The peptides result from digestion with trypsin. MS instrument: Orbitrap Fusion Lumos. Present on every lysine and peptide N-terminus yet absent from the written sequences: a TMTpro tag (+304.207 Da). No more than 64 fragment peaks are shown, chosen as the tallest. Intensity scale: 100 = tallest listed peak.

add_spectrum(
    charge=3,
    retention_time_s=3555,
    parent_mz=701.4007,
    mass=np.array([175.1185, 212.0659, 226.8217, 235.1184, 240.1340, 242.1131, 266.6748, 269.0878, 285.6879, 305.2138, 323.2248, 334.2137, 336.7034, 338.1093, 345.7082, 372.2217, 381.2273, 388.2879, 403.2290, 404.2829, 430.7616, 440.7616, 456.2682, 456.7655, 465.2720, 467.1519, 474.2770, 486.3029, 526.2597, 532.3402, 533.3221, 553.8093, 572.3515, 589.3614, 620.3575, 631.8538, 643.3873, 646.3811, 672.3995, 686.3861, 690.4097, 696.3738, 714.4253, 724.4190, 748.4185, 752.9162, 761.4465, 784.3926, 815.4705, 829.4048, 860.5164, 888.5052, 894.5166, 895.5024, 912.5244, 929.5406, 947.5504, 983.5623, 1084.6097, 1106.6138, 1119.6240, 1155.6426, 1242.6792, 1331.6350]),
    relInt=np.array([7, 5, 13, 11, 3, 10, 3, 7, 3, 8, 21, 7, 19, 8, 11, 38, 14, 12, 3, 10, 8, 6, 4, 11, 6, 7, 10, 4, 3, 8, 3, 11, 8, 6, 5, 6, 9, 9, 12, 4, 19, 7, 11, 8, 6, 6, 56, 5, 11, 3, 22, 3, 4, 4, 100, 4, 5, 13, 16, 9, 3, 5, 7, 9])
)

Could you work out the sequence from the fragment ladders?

The precursor ion (m/z 701.4007, charge 3+) has a neutral mass of 2101.180 Da.

With water plus a proton (19.018) as the starting point, the y ladder from the C-terminus reads:
y1 175.1185: +156.1007 = R
y ion 572.3515: +397.2330 = a stretch that the mass alone does not identify
y ion 643.3873: +71.0358 = A
y ion 714.4253: +71.0380 = A
y ion 815.4705: +101.0452 = T
y ion 912.5244: +97.0539 = P
y ion 983.5623: +71.0379 = A
y ion 1084.6097: +101.0474 = T
y ion 1155.6426: +71.0329 = A
y ion 1242.6792: +87.0366 = S
Delta (MH+ - last y): 859.51 = a stretch that the mass alone does not identify

Beginning at a proton (1.007), read the b ions from the N-terminus:
b1 404.2829: +403.2756 = V with the terminal +304.21
b2 532.3402: +128.0573 = Q
b3 589.3614: +57.0212 = G
b4 690.4097: +101.0483 = T
b5 761.4465: +71.0368 = A
b6 860.5164: +99.0699 = V
b7 947.5504: +87.0340 = S
b9 1119.6240: +172.0736 = a gap (could be A + T, in either order)

From these steps alone: VQGTAVSATAPTAA{397.2330}R.

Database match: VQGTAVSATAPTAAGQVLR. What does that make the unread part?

GQVL weighs 397.233, for the gap of 397.2330.
Total: 2101.182 Da calculated, 2101.180 Da from the precursor.

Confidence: 99%
What each peak is:
175.1185,y1
305.2138,whole tag
404.2829,b1
456.7655,y9++
526.2597,int. PTAAGQ
532.3402,b2
572.3515,y5
589.3614,b3
643.3873,y6
672.3995,b4-H2O
690.4097,b4
714.4253,y7
748.4185,y16-H2O++
761.4465,b5
815.4705,y8
860.5164,b6
894.5166,y9-H2O
895.5024,y9-NH3
912.5244,y9
929.5406,b7-H2O
947.5504,b7
983.5623,y10
1084.6097,y11
1119.6240,b9
1155.6426,y12
1242.6792,y13